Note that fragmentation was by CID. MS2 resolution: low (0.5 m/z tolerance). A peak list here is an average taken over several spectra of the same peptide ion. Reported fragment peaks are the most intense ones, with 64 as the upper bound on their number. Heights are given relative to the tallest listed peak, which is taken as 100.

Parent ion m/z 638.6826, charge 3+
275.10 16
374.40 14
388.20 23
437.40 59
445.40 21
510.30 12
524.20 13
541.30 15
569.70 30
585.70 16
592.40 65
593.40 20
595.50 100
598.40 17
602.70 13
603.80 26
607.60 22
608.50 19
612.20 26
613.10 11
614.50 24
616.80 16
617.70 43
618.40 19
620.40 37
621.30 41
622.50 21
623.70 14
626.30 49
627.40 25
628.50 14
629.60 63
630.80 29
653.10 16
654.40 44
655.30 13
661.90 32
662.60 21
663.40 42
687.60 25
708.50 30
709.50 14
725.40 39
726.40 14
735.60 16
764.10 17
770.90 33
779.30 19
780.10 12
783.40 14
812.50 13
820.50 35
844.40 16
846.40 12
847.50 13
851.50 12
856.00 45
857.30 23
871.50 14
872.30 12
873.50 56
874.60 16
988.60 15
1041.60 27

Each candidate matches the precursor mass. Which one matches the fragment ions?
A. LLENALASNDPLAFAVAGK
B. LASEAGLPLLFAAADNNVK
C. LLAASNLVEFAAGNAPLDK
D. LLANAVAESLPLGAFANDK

Final answer: A, LLENALASNDPLAFAVAGK. Matched b and y ions by option: 18 for A, 0 for B, 3 for C and 2 for D.

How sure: secure
Peak assignments: y12^2 = 595.50, y6 = 592.40, y9^2 = 437.40, y9 = 873.50, b12^2 = 626.30, b17^2 = 856.00, b6 = 654.40, y7 = 663.40, b7 = 725.40, b16^2 = 820.50, b15^2 = 770.90, b13^2 = 661.90, b10 = 1041.60, y14^2 = 687.60, y5 = 445.40, y6 isotope = 593.40, b14^2 = 735.60, y17^2 = 844.40, y9 isotope = 874.60, y3 = 275.10, b5 = 541.30, y10 = 988.60, y4 = 374.40, b7 isotope = 726.40, b8 = 812.50, b6 isotope = 655.30